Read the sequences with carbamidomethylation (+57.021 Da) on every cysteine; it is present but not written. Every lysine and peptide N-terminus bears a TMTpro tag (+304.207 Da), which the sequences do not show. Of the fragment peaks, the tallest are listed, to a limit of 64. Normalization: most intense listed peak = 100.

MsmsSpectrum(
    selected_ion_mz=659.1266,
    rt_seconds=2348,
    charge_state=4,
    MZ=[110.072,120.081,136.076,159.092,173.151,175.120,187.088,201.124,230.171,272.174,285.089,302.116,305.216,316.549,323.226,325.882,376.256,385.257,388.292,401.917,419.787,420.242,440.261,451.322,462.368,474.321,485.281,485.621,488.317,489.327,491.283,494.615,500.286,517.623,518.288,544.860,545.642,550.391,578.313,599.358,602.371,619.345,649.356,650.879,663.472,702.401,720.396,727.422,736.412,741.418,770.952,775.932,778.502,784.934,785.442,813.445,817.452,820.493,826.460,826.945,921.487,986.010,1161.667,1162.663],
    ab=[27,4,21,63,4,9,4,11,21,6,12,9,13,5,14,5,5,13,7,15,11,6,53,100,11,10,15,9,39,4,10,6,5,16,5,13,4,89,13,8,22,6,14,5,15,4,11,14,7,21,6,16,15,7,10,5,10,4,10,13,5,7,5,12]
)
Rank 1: KTHIDDYSTWDIVK, 99%
Mods: only the fixed ones
Precursor mass error: +3.4 ppm
Explained intensity: 66%
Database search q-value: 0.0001
Protein match: Palmitoyltransferase ZDHHC17 (Zdhhc17, Q80TN5)
Residues: 50-63
Protein's organism: Mus musculus
Measured neutral mass: 2632.477 Da
Order not shown by the fragments: K1-T2, T9-W10
Ion assignments:
mz,ion
451.322,y1
550.391,y2
663.472,y3
778.502,y4
419.787,b2++
488.317,b3++
325.882,b3+++
544.860,b4++
602.371,b5++
401.917,b5+++
440.261,b6+++
741.418,b7++
494.615,b7+++
784.934,b8++
986.010,b11++
649.356,y8-H2O++
650.879,b6-H2O++
775.932,b8-H2O++
826.460,b9-H2O++
826.945,b9-NH3++
302.116,internal-WD
110.072,Imm-H
136.076,Imm-Y
159.092,Imm-W
305.216,intact tag
785.442,b8++ iso1

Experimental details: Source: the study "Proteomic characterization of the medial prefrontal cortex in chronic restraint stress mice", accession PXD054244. Sample source (organism): Mus musculus. The proteins underwent trypsin digestion. Instrument for these spectra: Orbitrap Fusion Lumos.